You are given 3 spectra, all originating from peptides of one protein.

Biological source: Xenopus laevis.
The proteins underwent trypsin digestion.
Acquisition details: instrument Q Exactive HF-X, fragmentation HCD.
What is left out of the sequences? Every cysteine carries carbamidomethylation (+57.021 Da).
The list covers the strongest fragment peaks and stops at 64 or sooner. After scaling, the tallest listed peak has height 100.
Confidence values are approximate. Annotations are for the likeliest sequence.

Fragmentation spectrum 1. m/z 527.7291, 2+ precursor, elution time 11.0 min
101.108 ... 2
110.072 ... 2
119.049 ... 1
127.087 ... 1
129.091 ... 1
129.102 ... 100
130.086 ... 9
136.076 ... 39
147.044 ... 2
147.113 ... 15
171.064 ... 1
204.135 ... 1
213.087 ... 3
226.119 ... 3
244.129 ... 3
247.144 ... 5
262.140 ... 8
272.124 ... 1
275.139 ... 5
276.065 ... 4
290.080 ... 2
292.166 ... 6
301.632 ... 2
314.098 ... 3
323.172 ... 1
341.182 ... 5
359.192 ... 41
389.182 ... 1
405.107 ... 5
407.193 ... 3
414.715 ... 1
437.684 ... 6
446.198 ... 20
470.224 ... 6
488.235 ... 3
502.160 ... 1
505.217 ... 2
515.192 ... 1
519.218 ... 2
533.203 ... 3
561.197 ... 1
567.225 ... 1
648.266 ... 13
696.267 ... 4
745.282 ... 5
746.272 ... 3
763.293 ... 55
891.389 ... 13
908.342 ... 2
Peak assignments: 147.113 = y1 +K; 262.140 = y2 +D; 359.192 = y3 +P; 488.235 = y4 +E; 648.266 = y5 +C; 763.293 = y6 +D; 891.389 = y7 +K; 446.198 = y7++; 292.166 = b2 +YK; 407.193 = b3 +D; 567.225 = b4 +C; 696.267 = b5 +E; 908.342 = b7 +PD; 129.102 = y1-H2O; 130.086 = y1-NH3; 244.129 = y2-H2O; 341.182 = y3-H2O; 470.224 = y4-H2O; 745.282 = y6-H2O; 746.272 = y6-NH3; 437.684 = y7-NH3++; 275.139 = b2-NH3; 389.182 = b3-H2O; 519.218 = precursor-NH3++; 213.087 = int(PD); 276.065 = int(DC); 290.080 = int(CE); 405.107 = int(DCE); 502.160 = int(DCEP); 533.203 = int(KDCE); 101.108 = imm K; 136.076 = imm Y
Candidate sequences: {"YKDCEPDK": "99%"}

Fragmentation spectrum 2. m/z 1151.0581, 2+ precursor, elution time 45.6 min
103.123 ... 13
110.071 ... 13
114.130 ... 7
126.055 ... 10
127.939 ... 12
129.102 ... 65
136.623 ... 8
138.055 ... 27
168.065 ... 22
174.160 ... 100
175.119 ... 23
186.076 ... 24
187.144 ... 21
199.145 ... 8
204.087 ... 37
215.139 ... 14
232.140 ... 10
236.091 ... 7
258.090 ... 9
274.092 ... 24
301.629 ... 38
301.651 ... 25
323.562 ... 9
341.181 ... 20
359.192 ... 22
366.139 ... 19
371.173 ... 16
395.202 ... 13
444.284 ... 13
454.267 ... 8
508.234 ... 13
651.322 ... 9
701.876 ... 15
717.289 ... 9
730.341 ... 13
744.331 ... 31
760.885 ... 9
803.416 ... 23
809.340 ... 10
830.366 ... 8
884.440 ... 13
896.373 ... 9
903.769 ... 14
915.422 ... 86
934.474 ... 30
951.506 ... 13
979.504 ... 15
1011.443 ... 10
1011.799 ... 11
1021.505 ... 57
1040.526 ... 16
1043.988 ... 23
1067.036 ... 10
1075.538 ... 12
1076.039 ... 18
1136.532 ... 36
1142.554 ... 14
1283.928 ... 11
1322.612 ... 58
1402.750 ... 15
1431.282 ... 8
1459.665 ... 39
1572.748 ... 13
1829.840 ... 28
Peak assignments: 175.119 = y1 +R; 232.140 = y2 +G; 395.202 = y3 +Y; 651.322 = y5 +QQ; 934.474 = y8 +PSV; 1021.505 = y9 +S; 1136.532 = y10 +D; 1322.612 = y11 +W; 1459.665 = y12 +H; 730.341 = y12++; 1572.748 = y13 +L; 1829.840 = y15 +PC; 915.422 = y15++; 1043.988 = y18++ +SGL; 215.139 = b2 +TI; 359.192 = b4 +SG; 979.504 = b9; 341.181 = b4-H2O; 454.267 = b5-H2O; 187.144 = a2; 951.506 = a9; 258.090 = int(PC); 371.173 = int(LPC); 508.234 = int(PCLH); 809.340 = int(PCLHWD); 110.071 = imm H
Candidate sequences: {"TISGLPCLHWDSPSVQQYGR": "99%"}

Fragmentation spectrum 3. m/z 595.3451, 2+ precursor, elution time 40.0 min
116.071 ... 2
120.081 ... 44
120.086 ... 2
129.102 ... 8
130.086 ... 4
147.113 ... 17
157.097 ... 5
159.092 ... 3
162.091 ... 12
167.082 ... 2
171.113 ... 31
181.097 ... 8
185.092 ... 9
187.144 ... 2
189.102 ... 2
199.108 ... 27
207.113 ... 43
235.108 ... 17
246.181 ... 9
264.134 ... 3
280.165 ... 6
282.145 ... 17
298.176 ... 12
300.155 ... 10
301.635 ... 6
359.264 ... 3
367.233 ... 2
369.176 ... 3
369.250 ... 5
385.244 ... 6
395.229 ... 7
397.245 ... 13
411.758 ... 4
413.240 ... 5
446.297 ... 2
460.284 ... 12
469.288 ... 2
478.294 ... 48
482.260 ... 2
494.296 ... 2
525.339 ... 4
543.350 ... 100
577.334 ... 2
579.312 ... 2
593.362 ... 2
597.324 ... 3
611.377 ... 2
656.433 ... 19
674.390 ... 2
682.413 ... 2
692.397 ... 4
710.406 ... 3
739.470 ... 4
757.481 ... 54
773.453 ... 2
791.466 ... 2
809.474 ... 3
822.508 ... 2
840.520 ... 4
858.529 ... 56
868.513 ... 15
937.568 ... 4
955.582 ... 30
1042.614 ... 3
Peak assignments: 147.113 = y1 +K; 246.181 = y2 +V; 359.264 = y3 +L; 446.297 = y4 +S; 543.350 = y5 +P; 656.433 = y6 +I; 757.481 = y7 +T; 858.529 = y8 +T; 955.582 = y9 +P; 478.294 = y9++; 1042.614 = y10 +S; 235.108 = b2 +FS; 129.102 = y1-H2O; 130.086 = y1-NH3; 525.339 = y5-H2O; 739.470 = y7-H2O; 840.520 = y8-H2O; 937.568 = y9-H2O; 469.288 = y9-H2O++; 207.113 = a2; 157.097 = int(SP-CO); 167.082 = int(SP-H2O); 171.113 = int(PT-CO); 181.097 = int(PT-H2O); 185.092 = int(SP); 199.108 = int(PT); 280.165 = int(IPS-H2O); 282.145 = int(PTT-H2O); 298.176 = int(IPS); 300.155 = int(PTT); 397.245 = int(PSLV); 413.240 = int(PTTI); 597.324 = int(PTTIPS); 120.081 = imm F
Candidate sequences: {"FSPTTIPSLVK": "99%"}

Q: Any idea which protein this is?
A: Prothrombin (f2.S, Q6DFJ5).

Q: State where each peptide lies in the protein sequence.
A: YKDCEPDK (85-92), FSPTTIPSLVK (142-152), TISGLPCLHWDSPSVQQYGR (222-241).

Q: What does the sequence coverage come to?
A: Covered residues: 39/607 (6%).